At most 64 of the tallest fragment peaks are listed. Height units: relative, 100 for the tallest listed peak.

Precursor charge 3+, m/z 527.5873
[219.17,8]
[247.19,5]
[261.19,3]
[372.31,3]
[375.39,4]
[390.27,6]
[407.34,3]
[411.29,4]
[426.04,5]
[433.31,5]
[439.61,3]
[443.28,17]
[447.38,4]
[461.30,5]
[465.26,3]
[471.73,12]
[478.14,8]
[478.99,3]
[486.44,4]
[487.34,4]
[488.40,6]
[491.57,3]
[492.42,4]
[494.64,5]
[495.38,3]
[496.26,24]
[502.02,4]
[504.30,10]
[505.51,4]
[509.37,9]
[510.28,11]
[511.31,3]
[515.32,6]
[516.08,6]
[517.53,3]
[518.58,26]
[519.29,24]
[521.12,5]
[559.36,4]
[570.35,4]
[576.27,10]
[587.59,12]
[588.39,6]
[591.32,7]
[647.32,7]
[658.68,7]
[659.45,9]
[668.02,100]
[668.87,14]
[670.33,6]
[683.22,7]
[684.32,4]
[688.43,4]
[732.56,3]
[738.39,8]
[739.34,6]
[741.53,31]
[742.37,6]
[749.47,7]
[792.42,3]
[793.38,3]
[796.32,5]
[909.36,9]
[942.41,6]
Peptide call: VFC[Carbamidomethyl]GHEYTVNNLK - almost certain, 99%
Modified residues: carbamidomethylation on C3; Molecular formula: C70H105N19O21S; Calculated mass: 1579.7453 Da; Precursor error: -3.3 ppm; Intensity explained: 31%; Cleavages seen: 5 of 12; Precursor neutral mass: 1579.740 Da; Order taken from the database: C3-G4, H5-Y7, T8-V9, N10-K13
Peaks accounted for: 488.40 y4; 688.43 y6 +TV; 559.36 y9++ +HEY; 668.02 y11++ +C[Carbamidomethyl]G; 741.53 y12++ +F; 247.19 b2 +VF; 219.17 a2; 587.59 y5 or y10++

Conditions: Sample from Magallana gigas. The sample: material: gill mitochondria; extract: phosphoprotein-enriched mitochondrial proteins. The peptides come from proteins digested with trypsin. MS2 resolution: low (0.5 m/z tolerance).